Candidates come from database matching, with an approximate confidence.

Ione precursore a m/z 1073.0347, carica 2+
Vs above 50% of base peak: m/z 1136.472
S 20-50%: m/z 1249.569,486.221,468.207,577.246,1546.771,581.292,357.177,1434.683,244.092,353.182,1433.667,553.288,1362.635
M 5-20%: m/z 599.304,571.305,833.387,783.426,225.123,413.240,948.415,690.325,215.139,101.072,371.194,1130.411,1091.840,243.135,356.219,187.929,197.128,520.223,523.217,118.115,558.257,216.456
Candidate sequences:
- ELQDIIAILGMDE[Methyl]LGEEDK (confidence 0.90)
Modified residues: methylation on E13 | Formula: C92H153N21O35S | Monoisotopic mass: 2144.0559 Da | Bonds covered: 13 of 18 | From protein: ATP synthase subunit beta (atpD, P37809) | Residues: 379-397 | Species: Bacillus subtilis | Observed mass: 2144.055 Da | Order taken from the database: E1-L2, G10-M11, E16-K19
Fragment annotation:
101.072  imm(Q)
215.139  a2
225.123  b2-H2O
243.135  b2
244.092  internal QD
353.182  b3-H2O
357.177  internal LQD
371.194  b3
413.240  internal DIIA
468.207  b4-H2O
486.221  b4
520.223  y4
571.305  a5
577.246  y5
581.292  b5-H2O
599.304  b5
690.325  y6
783.426  b7
833.387  y7
948.415  y8
1136.472  y10
1249.569  y11
1362.635  y12
1433.667  y13
1546.771  y14

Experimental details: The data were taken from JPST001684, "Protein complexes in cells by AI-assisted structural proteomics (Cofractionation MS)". This sample is of Bacillus subtilis subsp. subtilis str. 168 origin. The study maps protein–protein interactions in Bacillus subtilis by combining in-cell crosslinking MS, co-fractionation MS and AlphaFold-Multimer structure prediction. In this co-fractionation dataset, lysates of cells crosslinked in vivo with DSSO and of untreated cells (three replicates each) were separated by size exclusion chromatography and fractions analysed by label-free LC-MS/MS to compare co-elution profiles. Cleaved with trypsin. The measurements were made on Q Exactive.